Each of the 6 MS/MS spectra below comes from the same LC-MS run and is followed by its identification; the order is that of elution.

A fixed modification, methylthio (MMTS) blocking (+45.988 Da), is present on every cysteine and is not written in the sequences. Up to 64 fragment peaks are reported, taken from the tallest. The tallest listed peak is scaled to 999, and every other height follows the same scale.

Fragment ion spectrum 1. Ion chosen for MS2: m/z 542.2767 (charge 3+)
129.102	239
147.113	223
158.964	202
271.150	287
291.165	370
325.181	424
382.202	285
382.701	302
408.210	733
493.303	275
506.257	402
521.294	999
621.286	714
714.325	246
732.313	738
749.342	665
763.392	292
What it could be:
  NRHLQNIQDSQSGK, firm
Assignments: 129.10 -> y(1)-H2O, 147.11 -> y(1), 271.15 -> b(2), 291.17 -> y(3), 325.18 -> b(5)++, 382.20 -> b(6)++, 408.21 -> b(3), 493.30 -> a(4), 506.26 -> y(5), 521.29 -> b(4), 621.29 -> y(6), 732.31 -> y(7)-NH3, 749.34 -> y(7), 763.39 -> b(6)

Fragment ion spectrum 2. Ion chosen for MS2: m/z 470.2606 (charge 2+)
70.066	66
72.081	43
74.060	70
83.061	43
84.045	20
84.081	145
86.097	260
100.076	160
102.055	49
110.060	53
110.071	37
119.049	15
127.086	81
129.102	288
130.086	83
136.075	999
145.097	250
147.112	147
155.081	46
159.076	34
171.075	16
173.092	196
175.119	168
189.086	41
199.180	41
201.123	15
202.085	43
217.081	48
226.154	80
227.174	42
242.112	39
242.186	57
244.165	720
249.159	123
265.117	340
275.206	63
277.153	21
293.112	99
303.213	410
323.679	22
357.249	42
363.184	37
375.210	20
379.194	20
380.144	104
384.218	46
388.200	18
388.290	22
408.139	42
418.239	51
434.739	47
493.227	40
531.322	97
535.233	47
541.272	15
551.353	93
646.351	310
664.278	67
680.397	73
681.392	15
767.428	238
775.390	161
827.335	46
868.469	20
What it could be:
  ATSEYLKK, firm
Assignments: 74.06 -> immonium T, 84.05 -> immonium E-H2O, 84.08 -> immonium K-NH3, 86.10 -> immonium L/I, 102.06 -> immonium E, 129.10 -> y(1)-H2O, 130.09 -> y(1)-NH3, 136.08 -> immonium Y, 145.10 -> a(2), 147.11 -> y(1), 155.08 -> b(2)-H2O, 173.09 -> b(2), 242.11 -> b(3)-H2O, 275.21 -> y(2), 375.21 -> y(6)-H2O++, 380.14 -> internal SEY, 384.22 -> y(6)++, 388.20 -> b(7)-H2O++, 388.29 -> y(3), 434.74 -> y(7)++, 493.23 -> internal SEYL, 551.35 -> y(4), 680.40 -> y(5), 767.43 -> y(6), 775.39 -> b(7)-H2O, 868.47 -> y(7)
Looks chimeric with: YEDLDKR, 2+, precursor 469.73. Ions: 175.12 -> y(1), 293.11 -> b(2), 303.21 -> y(2), 408.14 -> b(3), 418.24 -> y(3), 531.32 -> y(4), 646.35 -> y(5)

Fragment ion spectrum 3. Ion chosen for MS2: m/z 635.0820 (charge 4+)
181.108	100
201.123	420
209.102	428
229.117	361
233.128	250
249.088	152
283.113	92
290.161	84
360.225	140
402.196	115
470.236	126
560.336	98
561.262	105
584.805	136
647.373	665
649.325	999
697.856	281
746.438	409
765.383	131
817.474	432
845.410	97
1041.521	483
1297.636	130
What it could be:
  HAVESLRDFLEPYYAVSTVNVK, good
Assignments: 181.11 -> a(2), 201.12 -> internal SL, 209.10 -> b(2), 229.12 -> internal VE, 290.16 -> b(3)-H2O, 360.23 -> y(3), 402.20 -> internal STVN, 560.34 -> y(5), 584.81 -> b(10)++, 647.37 -> y(6), 649.33 -> b(11)++, 697.86 -> b(12)++, 746.44 -> y(7), 817.47 -> y(8), 1297.64 -> b(11)

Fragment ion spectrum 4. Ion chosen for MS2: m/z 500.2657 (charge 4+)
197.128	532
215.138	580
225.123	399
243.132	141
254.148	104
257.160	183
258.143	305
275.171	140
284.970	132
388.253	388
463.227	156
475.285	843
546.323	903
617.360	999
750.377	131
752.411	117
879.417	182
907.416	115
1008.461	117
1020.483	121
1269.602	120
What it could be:
  ELESSIHELTEIAASLQK, good
Assignments: 215.14 -> a(2), 225.12 -> b(2)-H2O, 243.13 -> b(2), 257.16 -> y(2)-H2O, 258.14 -> y(2)-NH3, 275.17 -> y(2), 388.25 -> y(3), 475.29 -> y(4), 546.32 -> y(5), 617.36 -> y(6), 907.42 -> b(8)-H2O

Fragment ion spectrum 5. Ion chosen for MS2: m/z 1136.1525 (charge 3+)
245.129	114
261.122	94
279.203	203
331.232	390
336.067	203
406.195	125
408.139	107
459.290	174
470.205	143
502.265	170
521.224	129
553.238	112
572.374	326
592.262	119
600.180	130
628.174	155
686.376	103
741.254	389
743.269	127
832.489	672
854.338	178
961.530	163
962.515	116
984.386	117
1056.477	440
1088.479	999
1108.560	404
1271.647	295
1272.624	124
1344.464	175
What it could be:
  CADYELLEFTPPSGMTCGQYM[Oxidation]EPYLQLAK, good
Assignments: 261.12 -> internal PY, 331.23 -> y(3), 336.07 -> b(3), 406.20 -> internal YEL, 408.14 -> internal DYE, 459.29 -> y(4), 470.21 -> internal PPSGM, 502.27 -> internal PYLQ, 521.22 -> internal DYEL, 572.37 -> y(5), 600.18 -> a(5), 628.17 -> b(5), 741.25 -> b(6), 832.49 -> y(7), 854.34 -> b(7), 961.53 -> y(8), 1056.48 -> y(19)-CH4SO++, 1088.48 -> y(19)++, 1108.56 -> y(9)

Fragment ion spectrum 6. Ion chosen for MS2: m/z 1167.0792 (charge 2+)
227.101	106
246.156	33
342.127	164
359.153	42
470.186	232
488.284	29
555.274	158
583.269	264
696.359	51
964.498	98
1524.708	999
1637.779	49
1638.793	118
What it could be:
  LLPEDQLPCTNVFSEILEAR, good
Assignments: 227.10 -> internal PE, 246.16 -> y(2), 342.13 -> internal PED, 470.19 -> internal PEDQ, 488.28 -> y(4), 583.27 -> internal PEDQL, 696.36 -> b(6), 964.50 -> y(8), 1524.71 -> y(13), 1637.78 -> y(14)

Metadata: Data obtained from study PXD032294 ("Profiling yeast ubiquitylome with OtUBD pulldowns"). Sample from Saccharomyces cerevisiae. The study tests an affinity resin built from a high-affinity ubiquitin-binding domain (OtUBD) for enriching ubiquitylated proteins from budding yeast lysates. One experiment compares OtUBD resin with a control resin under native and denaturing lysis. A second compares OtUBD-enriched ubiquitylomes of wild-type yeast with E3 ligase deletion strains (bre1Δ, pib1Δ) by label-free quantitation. Recorded for this sample: material: whole cell lysate, affinity pulldown eluate; medium: YPD; time: mid-exponential phase. The digestion used trypsin. Spectra from Q Exactive.